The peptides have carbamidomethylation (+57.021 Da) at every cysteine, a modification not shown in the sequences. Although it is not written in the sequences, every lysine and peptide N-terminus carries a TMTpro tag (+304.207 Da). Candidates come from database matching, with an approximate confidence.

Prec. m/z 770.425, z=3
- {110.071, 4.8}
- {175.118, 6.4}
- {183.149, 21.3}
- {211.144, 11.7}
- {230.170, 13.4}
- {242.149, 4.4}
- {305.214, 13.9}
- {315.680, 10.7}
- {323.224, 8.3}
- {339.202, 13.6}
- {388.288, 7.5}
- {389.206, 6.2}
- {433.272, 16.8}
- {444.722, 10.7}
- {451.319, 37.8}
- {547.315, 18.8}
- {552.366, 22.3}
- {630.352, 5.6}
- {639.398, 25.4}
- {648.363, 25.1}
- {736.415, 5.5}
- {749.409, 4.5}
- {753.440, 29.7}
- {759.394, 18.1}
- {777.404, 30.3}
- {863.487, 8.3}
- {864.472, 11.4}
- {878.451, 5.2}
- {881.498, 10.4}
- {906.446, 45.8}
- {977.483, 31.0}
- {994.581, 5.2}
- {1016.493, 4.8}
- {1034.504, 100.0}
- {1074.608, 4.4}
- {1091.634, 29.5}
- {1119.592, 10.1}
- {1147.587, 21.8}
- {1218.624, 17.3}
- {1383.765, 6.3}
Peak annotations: 451.319 (y1), 552.366 (y2), 639.398 (y3), 753.440 (y4), 881.498 (y5), 994.581 (y6), 1091.634 (y7), 433.272 (b1), 547.315 (b2), 648.363 (b3), 777.404 (b4), 906.446 (b5), 977.483 (b6), 1034.504 (b7), 1147.587 (b8), 1218.624 (b9), 736.415 (y4-NH3), 863.487 (y5-H2O), 864.472 (y5-NH3), 1074.608 (y7-NH3), 630.352 (b3-H2O), 759.394 (b4-H2O), 1016.493 (b7-H2O), 749.409 (a4), 878.451 (a5), 1119.592 (a8), 183.149 (PL-CO internal), 211.144 (PL internal), 242.149 (LQ internal), 339.202 (PLQ internal), 305.214 (intact tag)
Suggested sequence: QNTEEAGLAPLQNSTK 99%
Modified residues: only the fixed ones
Formula: C86[13C]14H167N23[15N]4O34
Matched intensity: 89%
Bond coverage: 15 of 15
Source protein: Cell division cycle protein 16 homolog (Cdc16, Q8R349)
Location: 573-588
Neutral mass: 2308.253 Da
Residues whose order the peaks leave open: none

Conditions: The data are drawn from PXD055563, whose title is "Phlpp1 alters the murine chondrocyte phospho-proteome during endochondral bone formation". Material from Mus musculus was analysed. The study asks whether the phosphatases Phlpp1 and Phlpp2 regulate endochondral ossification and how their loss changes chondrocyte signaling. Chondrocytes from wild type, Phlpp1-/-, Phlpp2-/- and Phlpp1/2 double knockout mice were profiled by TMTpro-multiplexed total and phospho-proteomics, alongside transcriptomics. Sample conditions: material: chondrocytes; extract: total protein (unenriched); fraction: 11. The digesting enzyme was trypsin. Instrument | Orbitrap Fusion Lumos.